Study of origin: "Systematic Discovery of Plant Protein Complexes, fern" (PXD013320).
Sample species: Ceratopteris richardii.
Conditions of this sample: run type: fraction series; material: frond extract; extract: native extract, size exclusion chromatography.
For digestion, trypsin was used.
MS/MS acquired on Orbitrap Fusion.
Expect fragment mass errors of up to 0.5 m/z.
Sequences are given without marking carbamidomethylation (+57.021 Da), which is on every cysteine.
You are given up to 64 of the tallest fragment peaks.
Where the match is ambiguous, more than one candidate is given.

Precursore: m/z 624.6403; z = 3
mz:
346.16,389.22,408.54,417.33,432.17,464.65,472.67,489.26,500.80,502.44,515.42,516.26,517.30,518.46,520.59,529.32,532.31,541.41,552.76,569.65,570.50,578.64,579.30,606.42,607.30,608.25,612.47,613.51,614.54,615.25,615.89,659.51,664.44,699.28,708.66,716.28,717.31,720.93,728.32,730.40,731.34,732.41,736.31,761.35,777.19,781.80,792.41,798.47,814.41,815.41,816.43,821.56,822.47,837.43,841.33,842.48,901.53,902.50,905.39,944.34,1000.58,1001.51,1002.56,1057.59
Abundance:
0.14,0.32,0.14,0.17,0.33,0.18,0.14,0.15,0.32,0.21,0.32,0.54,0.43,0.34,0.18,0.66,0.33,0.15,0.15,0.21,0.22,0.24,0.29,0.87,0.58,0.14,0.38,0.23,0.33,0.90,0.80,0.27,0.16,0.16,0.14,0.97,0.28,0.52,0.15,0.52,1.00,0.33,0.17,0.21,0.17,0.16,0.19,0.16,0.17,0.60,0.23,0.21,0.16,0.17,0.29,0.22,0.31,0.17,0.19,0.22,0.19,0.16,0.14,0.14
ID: VMEHGENFIVGNLEQR
How sure: fairly confident
Elemental formula: C80H126N24O26S
Calculated mass: 1870.8996 Da
Mass error: -0.3 ppm
Share of listed intensity explained: 26%
Backbone bonds with an ion: 6 of 15
Protein's organism: Ceratopteris richardii
Observed mass: 1870.899 Da
Order not shown by the fragments: V1-M2, E3-F8, G11-N12, E14-R16
Peak assignments: y3 432.17, y8++ 464.65, b8++ 472.67, b9++ 529.32, b10++ 578.64, b12++ 664.44, y6-NH3 699.28, y6 716.28, y6 isotope 717.31, b13++ 720.93, y7 815.41, y7 isotope 816.43, y14++ 821.56, b8 944.34, b9 or y9-H2O 1057.59